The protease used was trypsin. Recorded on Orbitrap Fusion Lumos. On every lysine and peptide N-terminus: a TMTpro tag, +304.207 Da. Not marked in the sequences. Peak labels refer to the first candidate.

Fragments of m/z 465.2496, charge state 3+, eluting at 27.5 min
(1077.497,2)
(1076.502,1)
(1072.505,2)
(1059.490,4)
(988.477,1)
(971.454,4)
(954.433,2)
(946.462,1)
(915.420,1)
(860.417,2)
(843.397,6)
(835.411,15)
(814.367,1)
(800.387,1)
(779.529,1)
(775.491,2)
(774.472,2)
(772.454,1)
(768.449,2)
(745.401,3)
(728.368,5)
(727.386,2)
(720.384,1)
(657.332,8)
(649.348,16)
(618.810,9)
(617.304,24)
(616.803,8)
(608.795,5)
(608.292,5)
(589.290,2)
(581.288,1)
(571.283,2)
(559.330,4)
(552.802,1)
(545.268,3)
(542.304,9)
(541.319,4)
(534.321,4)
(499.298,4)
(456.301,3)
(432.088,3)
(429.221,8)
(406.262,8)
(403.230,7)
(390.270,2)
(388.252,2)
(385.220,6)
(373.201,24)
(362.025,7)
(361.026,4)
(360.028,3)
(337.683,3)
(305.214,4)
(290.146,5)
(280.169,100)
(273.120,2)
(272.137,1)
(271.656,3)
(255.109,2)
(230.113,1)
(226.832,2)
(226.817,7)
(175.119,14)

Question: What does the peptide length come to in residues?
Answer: It has 9 residues.

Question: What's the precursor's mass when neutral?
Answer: Result 1392.727 Da; calc: (m/z − 1.00728) × 3.

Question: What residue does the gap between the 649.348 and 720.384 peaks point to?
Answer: The observed gap, 71.036, agrees with the residue mass of alanine (A), 71.037.

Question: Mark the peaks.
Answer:
175.119 → y1
290.146 → y2
559.330 → y4
280.169 → y4++
337.683 → y5++
745.401 → y6
373.201 → y6++
860.417 → y7
988.477 → y8
406.262 → b1
534.321 → b2
649.348 → b3
720.384 → b4
835.411 → b5
552.802 → b7++
272.137 → y2-H2O
273.120 → y2-NH3
429.221 → y3-NH3
541.319 → y4-H2O
542.304 → y4-NH3
271.656 → y4-NH3++
657.332 → y5-NH3
727.386 → y6-H2O
728.368 → y6-NH3
843.397 → y7-NH3
971.454 → y8-NH3
385.220 → internal DIR
305.214 → whole tag

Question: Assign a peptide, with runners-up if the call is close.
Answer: TQDADIRDR
Confidence in the match: secure

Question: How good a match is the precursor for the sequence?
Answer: Calculated m/z: 465.2500; error: -0.9 ppm.